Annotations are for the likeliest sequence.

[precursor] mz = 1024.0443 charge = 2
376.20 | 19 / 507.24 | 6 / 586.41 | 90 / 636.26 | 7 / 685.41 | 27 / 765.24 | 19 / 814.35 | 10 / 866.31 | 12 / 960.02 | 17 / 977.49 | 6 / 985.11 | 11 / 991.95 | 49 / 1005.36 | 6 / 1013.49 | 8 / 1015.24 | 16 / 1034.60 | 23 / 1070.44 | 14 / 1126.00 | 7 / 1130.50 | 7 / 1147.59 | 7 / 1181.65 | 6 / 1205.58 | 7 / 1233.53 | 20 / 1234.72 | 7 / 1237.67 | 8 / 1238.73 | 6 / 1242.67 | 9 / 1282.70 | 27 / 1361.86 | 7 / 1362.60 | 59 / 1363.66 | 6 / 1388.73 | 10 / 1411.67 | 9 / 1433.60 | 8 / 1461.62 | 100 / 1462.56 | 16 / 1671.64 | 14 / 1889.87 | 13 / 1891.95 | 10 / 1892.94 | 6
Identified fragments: 376.20 [y1 +K(+229.16)], 586.41 [y3 +PI], 685.41 [y4 +V], 814.35 [y5 +E], 977.49 [y6 +Y], 1034.60 [y7 +G], 1181.65 [y8 +F], 1282.70 [y9 +T], 1411.67 [y10 +E], 507.24 [b2 +(+229.16)-YN], 636.26 [b3 +E], 765.24 [b4 +E], 866.31 [b5 +T], 1013.49 [b6 +F], 1070.44 [b7 +G], 1233.53 [b8 +Y], 1362.60 [b9 +E], 1461.62 [b10 +V], 1671.64 [b12 +PI], 1205.58 [a8], 1433.60 [a10], 1015.24 [precursor-H2O²⁺], 1234.72 [b8 isotope], 1363.66 [b9 isotope], 1462.56 [b10 isotope]
Possible sequences:
1. (+229.16)-YNEETFGYEVPIK(+229.16), 0.99
Chemical formula: C90[13C]8H145N17[15N]2O28
Theoretical neutral mass: 2046.0716 Da
Error: +1.2 ppm
Share of listed intensity explained: 76%
Backbone bonds with an ion: 10 of 12
From protein: Malectin (MLEC, Q14165)
Protein positions: 104-116
Species: Homo sapiens

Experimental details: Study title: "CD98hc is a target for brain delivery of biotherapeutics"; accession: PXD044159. Species sampled: Homo sapiens. The study engineers an Fc-based transport vehicle binding CD98hc (SLC3A2) to carry antibodies across the blood-brain barrier, and characterises its kinetics and biodistribution in knock-in mice and cynomolgus monkeys. These runs are TMT-multiplexed proteomics of isolated brain vessels (capillaries), likely used to profile membrane transporter targets such as CD98hc at the blood-brain barrier. The runs are two TMT sets, each split into 8 high-pH fractions. The protease used was trypsin. Mass spectrometer Orbitrap Fusion, fragmentation CID. Fragment m/z values are accurate only to about 0.5.